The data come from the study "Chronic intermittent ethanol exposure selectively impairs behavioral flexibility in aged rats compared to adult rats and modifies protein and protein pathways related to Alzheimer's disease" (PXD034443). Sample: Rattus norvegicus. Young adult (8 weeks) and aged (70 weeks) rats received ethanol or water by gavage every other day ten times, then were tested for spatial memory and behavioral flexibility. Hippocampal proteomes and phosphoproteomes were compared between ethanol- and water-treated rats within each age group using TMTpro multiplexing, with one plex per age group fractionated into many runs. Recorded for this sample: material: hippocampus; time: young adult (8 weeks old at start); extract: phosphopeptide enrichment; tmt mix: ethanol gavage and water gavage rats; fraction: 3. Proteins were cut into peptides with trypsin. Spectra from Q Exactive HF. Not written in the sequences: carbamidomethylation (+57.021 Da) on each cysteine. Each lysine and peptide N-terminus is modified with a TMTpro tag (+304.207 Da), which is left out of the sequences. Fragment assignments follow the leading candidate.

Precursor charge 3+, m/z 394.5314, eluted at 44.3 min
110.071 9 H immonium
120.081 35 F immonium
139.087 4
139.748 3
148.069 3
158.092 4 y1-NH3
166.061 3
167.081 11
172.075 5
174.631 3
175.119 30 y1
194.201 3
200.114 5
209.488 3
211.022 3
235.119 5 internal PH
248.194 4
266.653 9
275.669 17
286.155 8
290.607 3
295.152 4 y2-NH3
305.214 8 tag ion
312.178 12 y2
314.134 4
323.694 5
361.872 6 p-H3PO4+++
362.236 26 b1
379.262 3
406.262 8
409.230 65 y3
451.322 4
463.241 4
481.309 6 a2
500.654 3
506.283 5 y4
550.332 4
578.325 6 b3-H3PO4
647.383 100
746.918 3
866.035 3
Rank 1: GFS[Phospho]PPHR
Confidence: confident, 99%
Modified residues: phosphorylation on S3 | Elemental formula: C44[13C]7H78N13[15N]2O15P | Calculated mass: 1180.5715 Da | Bonds covered: 5 of 6 | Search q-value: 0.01 | From protein: Serine/threonine-protein phosphatase (Ppp3cb, A0A8I6AAD3) | Protein positions: 460-466 | Taxon: Rattus norvegicus | Measured neutral mass: 1180.572 Da | Stretches of unproven order: F2-S3